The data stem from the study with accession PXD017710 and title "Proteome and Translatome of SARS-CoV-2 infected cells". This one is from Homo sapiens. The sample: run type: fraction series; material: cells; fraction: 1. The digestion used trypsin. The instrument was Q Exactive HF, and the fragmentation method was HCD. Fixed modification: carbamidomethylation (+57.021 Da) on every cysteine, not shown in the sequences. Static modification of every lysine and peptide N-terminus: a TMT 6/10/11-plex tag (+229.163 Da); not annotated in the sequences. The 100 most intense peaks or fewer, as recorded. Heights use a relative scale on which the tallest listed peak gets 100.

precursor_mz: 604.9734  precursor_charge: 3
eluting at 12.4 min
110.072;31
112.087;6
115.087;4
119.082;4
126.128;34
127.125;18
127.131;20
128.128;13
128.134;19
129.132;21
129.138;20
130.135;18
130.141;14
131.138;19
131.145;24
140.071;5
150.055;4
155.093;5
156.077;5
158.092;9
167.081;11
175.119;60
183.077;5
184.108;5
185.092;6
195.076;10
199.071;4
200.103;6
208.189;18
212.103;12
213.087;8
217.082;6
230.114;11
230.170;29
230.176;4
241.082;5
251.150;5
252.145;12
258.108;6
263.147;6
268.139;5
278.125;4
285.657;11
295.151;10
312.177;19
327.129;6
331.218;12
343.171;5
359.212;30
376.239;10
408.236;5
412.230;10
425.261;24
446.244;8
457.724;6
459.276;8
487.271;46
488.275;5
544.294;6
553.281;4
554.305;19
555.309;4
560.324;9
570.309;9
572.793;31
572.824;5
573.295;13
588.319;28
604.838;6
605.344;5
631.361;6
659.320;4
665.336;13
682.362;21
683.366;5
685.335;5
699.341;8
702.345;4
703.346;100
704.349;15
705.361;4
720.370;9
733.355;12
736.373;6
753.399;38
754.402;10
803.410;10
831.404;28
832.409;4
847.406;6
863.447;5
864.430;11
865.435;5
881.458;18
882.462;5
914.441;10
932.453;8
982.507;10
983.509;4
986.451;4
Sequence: EQTDQTQAQELHR 99%
Mods: only the fixed ones; Precursor mass error: +1.0 ppm; Backbone bonds with an ion: 12 of 12; Protein match: 12S rRNA N(4)-cytidine methyltransferase METTL15 (METTL15, A6NJ78); Position in protein: 47-59
What each peak is: 110.07 immonium H, 112.09 immonium R-NH3, 126.13 tag reporter, 127.13 tag reporter, 127.13 tag reporter, 128.13 tag reporter, 128.13 tag reporter, 129.13 tag reporter, 129.14 tag reporter, 130.14 tag reporter, 130.14 tag reporter, 131.14 tag reporter, 131.15 tag reporter, 158.09 y1-NH3, 175.12 y1, 199.07 int TD-H2O, 200.10 int QA, 212.10 int QT-H2O, 217.08 int TD, 230.11 int QT, 230.17 cleaved tag, 251.15 int LH, 258.11 int QE, 295.15 y2-NH3, 312.18 y2, 331.22 a1, 359.21 b1, 408.24 y3-NH3, 425.26 y3, 459.28 a2, 487.27 b2, 488.28 b2+i, 554.31 y4, 555.31 y4+i, 560.32 a3, 570.31 b3-H2O, 588.32 b3, 665.34 y5-NH3, 682.36 y5, 683.37 y5+i, 685.34 b4-H2O, 703.35 b4, 704.35 b4+i, 736.37 y6-NH3, 753.40 y6, 754.40 y6+i, 803.41 a5, 831.40 b5, 832.41 b5+i, 863.45 y7-H2O, 864.43 y7-NH3, 865.44 y7-NH3+i, 881.46 y7, 882.46 y7+i, 914.44 b6-H2O, 932.45 b6, 982.51 y8, 983.51 y8+i